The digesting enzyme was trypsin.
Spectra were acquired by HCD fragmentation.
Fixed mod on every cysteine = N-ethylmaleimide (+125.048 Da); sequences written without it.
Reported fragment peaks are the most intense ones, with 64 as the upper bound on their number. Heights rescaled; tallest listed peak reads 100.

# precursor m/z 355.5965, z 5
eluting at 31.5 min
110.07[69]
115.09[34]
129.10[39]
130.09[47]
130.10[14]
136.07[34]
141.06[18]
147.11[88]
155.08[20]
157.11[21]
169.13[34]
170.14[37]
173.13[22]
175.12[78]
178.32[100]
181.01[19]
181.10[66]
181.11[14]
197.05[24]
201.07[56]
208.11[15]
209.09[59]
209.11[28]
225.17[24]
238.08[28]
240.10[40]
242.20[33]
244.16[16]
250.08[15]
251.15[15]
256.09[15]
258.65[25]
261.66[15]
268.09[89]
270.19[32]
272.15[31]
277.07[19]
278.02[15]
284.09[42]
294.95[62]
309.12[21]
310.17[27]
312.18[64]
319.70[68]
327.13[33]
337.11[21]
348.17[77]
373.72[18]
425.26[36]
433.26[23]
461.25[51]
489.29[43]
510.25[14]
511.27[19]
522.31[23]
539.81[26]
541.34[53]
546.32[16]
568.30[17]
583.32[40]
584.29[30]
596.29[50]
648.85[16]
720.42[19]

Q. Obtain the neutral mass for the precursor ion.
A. 1772.946 Da, found by subtracting 1.00728 from the m/z and multiplying the difference by 5.

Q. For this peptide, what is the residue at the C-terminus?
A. Arginine, symbol R.

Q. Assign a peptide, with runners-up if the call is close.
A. QVHLMSTTRPTPLHR
Match confidence: 0.99
Runners-up: n/a

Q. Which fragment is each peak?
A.
* 110.07 = imm. H
* 157.11 = y(1)-H2O
* 175.12 = y(1)
* 261.66 = y(4)^2
* 310.17 = y(13)^5
* 312.18 = y(2)
* 348.17 = b(3)-NH3
* 425.26 = y(3)
* 461.25 = b(4)-NH3
* 489.29 = y(8)^2
* 522.31 = y(4)
* 539.81 = y(9)^2
* 583.32 = y(10)^2
* 648.85 = y(11)^2
* 720.42 = y(6)